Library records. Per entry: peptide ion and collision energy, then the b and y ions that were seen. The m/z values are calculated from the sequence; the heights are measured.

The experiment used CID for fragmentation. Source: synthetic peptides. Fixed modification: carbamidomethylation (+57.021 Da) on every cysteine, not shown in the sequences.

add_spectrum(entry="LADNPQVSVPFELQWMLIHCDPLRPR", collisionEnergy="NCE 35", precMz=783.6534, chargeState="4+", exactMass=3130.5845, peaks=[(300.155, 2, "b3"), (414.198, 5, "b4"), (457.237, 1, "y7 2+"), (511.251, 3, "b5"), (525.767, 4, "y8 2+"), (582.309, 3, "y9 2+"), (612.324, 2, "y14 3+"), (638.410, 6, "y5"), (639.310, 6, "b6"), (655.338, 2, "y15 3+"), (704.371, 9, "y11 2+"), (736.712, 100, "y17 3+"), (738.378, 10, "b7"), (797.411, 11, "y12 2+"), (798.745, 12, "y19 3+"), (825.410, 3, "b8"), (831.768, 7, "y20 3+"), (861.440, 8, "y13 2+"), (874.454, 2, "y21 3+"), (906.805, 68, "y22 3+"), (917.982, 6, "y14 2+"), (924.479, 4, "b9"), (944.819, 8, "y23 3+"), (982.503, 6, "y15 2+"), (1006.841, 1, "y25 3+"), (1056.037, 3, "y16 2+"), (1104.564, 68, "y17 2+"), (1154.098, 4, "y18 2+"), (1197.614, 16, "y19 2+"), (1247.598, 8, "b21 2+")])

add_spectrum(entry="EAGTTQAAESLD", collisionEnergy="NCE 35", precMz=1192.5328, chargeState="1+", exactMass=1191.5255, peaks=[(534.241, 4, "y5"), (588.262, 8, "b6"), (605.278, 8, "y6"), (659.299, 19, "b7"), (730.337, 31, "b8"), (733.336, 12, "y7"), (834.384, 5, "y8"), (859.379, 58, "b9"), (935.432, 3, "y9"), (946.411, 38, "b10"), (992.453, 9, "y10"), (1059.495, 100, "b11")])

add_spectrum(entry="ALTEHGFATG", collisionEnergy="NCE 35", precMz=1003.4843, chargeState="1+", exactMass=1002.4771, peaks=[(552.278, 21, "b5"), (589.273, 26, "y6"), (609.299, 20, "b6"), (718.315, 5, "y7"), (756.367, 71, "b7"), (819.363, 15, "y8"), (827.405, 100, "b8"), (928.452, 51, "b9")])

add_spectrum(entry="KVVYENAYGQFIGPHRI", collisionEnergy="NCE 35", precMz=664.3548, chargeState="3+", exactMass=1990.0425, peaks=[(228.171, 2, "b2"), (261.661, 5, "y4 2+"), (288.203, 7, "y2"), (290.172, 10, "y5 2+"), (310.176, 2, "b5 2+"), (327.239, 4, "b3"), (346.714, 8, "y6 2+"), (402.716, 1, "b7 2+"), (420.248, 7, "y7 2+"), (425.262, 4, "y3"), (484.248, 3, "b8 2+"), (490.302, 4, "b4"), (512.759, 7, "b9 2+"), (522.315, 37, "y4"), (576.788, 8, "b10 2+"), (579.336, 100, "y5"), (594.320, 8, "y10 2+"), (619.345, 8, "b5"), (629.838, 4, "y11 2+"), (650.322, 18, "b11 2+"), (686.860, 5, "y12 2+"), (692.420, 38, "y6"), (706.864, 5, "b12 2+"), (733.388, 3, "b6"), (735.375, 4, "b13 2+"), (751.381, 10, "y13 2+"), (804.425, 14, "b7"), (832.913, 34, "y14 2+"), (839.489, 24, "y7"), (852.431, 15, "b15 2+"), (882.447, 79, "y15 2+"), (930.481, 3, "b16 2+"), (931.981, 74, "y16 2+"), (967.488, 13, "b8"), (1024.569, 16, "y9"), (1152.568, 15, "b10"), (1187.632, 3, "y10"), (1299.637, 10, "b11"), (1412.721, 3, "b12"), (1469.742, 1, "b13")])

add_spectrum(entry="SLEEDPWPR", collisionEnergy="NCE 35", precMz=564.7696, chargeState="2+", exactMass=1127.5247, peaks=[(175.119, 3, "y1"), (201.123, 25, "b2"), (272.172, 40, "y2"), (278.156, 5, "y4 2+"), (330.166, 15, "b3"), (458.251, 7, "y3"), (459.209, 16, "b4"), (464.712, 27, "y7 2+"), (521.254, 5, "y8 2+"), (555.304, 100, "y4"), (574.235, 17, "b5"), (670.331, 35, "y5"), (671.288, 13, "b6"), (799.373, 49, "y6"), (857.368, 26, "b7"), (928.416, 84, "y7"), (954.420, 3, "b8")])

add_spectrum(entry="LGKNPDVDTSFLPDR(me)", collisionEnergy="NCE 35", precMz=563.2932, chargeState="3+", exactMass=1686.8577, peaks=[(189.135, 6, "y1"), (201.111, 2, "y3 2+"), (207.129, 1, "b4 2+"), (257.653, 3, "y4 2+"), (299.208, 2, "b3"), (304.162, 1, "y2"), (313.169, 2, "b6 2+"), (331.187, 3, "y5 2+"), (362.703, 4, "b7 2+"), (374.703, 4, "y6 2+"), (401.214, 100, "y3"), (413.251, 3, "b4"), (420.217, 13, "b8 2+"), (425.227, 10, "y7 2+"), (470.740, 23, "b9 2+"), (482.740, 5, "y8 2+"), (510.303, 3, "b5"), (514.298, 84, "y4"), (532.275, 3, "y9 2+"), (587.791, 30, "b11 2+"), (625.330, 7, "b6"), (638.314, 2, "y11 2+"), (644.333, 72, "b12 2+"), (661.367, 51, "y5"), (692.859, 2, "b13 2+"), (695.336, 1, "y12 2+"), (724.399, 10, "b7"), (748.399, 24, "y6"), (750.372, 9, "b14 2+"), (759.383, 2, "y13 2+"), (787.894, 6, "y14 2+"), (839.426, 11, "b8"), (849.446, 6, "y7"), (940.473, 5, "b9"), (964.473, 4, "y8"), (1027.505, 4, "b10"), (1174.574, 3, "b11")])

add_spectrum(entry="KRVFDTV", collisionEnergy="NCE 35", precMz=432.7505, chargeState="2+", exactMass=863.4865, peaks=[(219.134, 54, "y2"), (266.174, 1, "b4 2+"), (285.203, 8, "b2"), (323.687, 26, "b5 2+"), (334.161, 5, "y3"), (368.703, 3, "y6 2+"), (374.211, 100, "b6 2+"), (384.272, 26, "b3"), (481.229, 1, "y4"), (531.340, 21, "b4"), (580.298, 4, "y5"), (646.367, 90, "b5"), (736.399, 8, "y6"), (747.415, 20, "b6")])

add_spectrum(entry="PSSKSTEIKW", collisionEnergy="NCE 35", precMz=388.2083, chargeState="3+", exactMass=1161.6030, peaks=[(185.092, 5, "b2"), (200.613, 3, "b4 2+"), (205.097, 19, "y1"), (244.129, 2, "b5 2+"), (272.124, 4, "b3"), (294.653, 4, "b6 2+"), (333.192, 8, "y2"), (338.687, 3, "y5 2+"), (359.174, 6, "b7 2+"), (382.203, 79, "y6 2+"), (400.219, 8, "b4"), (415.716, 1, "b8 2+"), (446.276, 16, "y3"), (479.764, 25, "b9 2+"), (487.251, 2, "b5"), (489.766, 33, "y8 2+"), (533.282, 100, "y9 2+"), (575.319, 9, "y4"), (676.366, 4, "y5"), (717.341, 3, "b7"), (763.398, 4, "y6"), (830.425, 11, "b8")])

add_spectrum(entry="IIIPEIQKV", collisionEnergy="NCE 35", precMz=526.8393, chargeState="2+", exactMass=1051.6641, peaks=[(227.175, 47, "b2"), (246.181, 5, "y2"), (340.259, 30, "b3"), (357.213, 3, "y6 2+"), (374.240, 1, "y3"), (413.755, 22, "y7 2+"), (468.300, 5, "b8 2+"), (487.324, 2, "y4"), (679.439, 2, "b6"), (713.419, 100, "y6"), (807.497, 8, "b7"), (826.503, 55, "y7"), (935.592, 1, "b8"), (939.587, 1, "y8")])

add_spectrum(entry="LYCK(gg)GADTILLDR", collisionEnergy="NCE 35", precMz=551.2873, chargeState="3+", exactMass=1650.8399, peaks=[(175.119, 3, "y1"), (258.661, 5, "y4 2+"), (277.155, 8, "b2"), (290.146, 6, "y2"), (315.203, 2, "y5 2+"), (340.165, 1, "b4 2+"), (365.727, 2, "y6 2+"), (403.230, 39, "y3"), (404.195, 11, "b6 2+"), (423.240, 2, "y7 2+"), (437.185, 10, "b3"), (458.759, 3, "y8 2+"), (461.708, 12, "b7 2+"), (487.269, 3, "y9 2+"), (512.232, 14, "b8 2+"), (516.314, 100, "y4"), (568.774, 31, "b9 2+"), (608.338, 5, "y10 2+"), (625.316, 25, "b10 2+"), (629.398, 13, "y5"), (679.323, 17, "b4"), (681.858, 4, "b11 2+"), (688.354, 33, "y11 2+"), (730.446, 7, "y6"), (736.345, 1, "b5"), (739.371, 2, "b12 2+"), (769.885, 3, "y12 2+"), (807.382, 5, "b6"), (845.473, 4, "y7"), (922.409, 6, "b7"), (973.531, 2, "y9"), (1023.456, 4, "b8"), (1136.541, 2, "b9")])

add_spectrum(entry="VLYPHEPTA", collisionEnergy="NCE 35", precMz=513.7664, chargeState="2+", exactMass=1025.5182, peaks=[(213.160, 31, "b2"), (288.155, 3, "y3"), (326.158, 2, "y6 2+"), (376.223, 15, "b3"), (407.690, 31, "y7 2+"), (417.198, 2, "y4"), (464.232, 22, "y8 2+"), (469.243, 15, "b8 2+"), (473.276, 3, "b4"), (554.257, 5, "y5"), (610.335, 2, "b5"), (651.310, 52, "y6"), (739.377, 4, "b6"), (814.373, 100, "y7"), (836.430, 1, "b7"), (927.457, 4, "y8"), (937.478, 2, "b8")])

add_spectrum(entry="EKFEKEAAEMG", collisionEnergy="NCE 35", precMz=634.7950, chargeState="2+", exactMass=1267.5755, peaks=[(207.080, 26, "y2"), (258.145, 11, "b2"), (331.679, 6, "b5 2+"), (336.122, 6, "y3"), (396.200, 2, "b6 2+"), (405.213, 18, "b3"), (407.159, 9, "y4"), (431.719, 6, "b7 2+"), (432.692, 5, "y8 2+"), (467.237, 5, "b8 2+"), (478.197, 9, "y5"), (506.226, 6, "y9 2+"), (531.759, 58, "b9 2+"), (534.256, 28, "b4"), (570.274, 48, "y10 2+"), (597.279, 100, "b10 2+"), (607.239, 45, "y6"), (662.351, 8, "b5"), (735.334, 32, "y7"), (791.393, 9, "b6"), (862.430, 20, "b7"), (864.377, 31, "y8"), (933.468, 31, "b8"), (1011.445, 100, "y9"), (1062.510, 63, "b9")])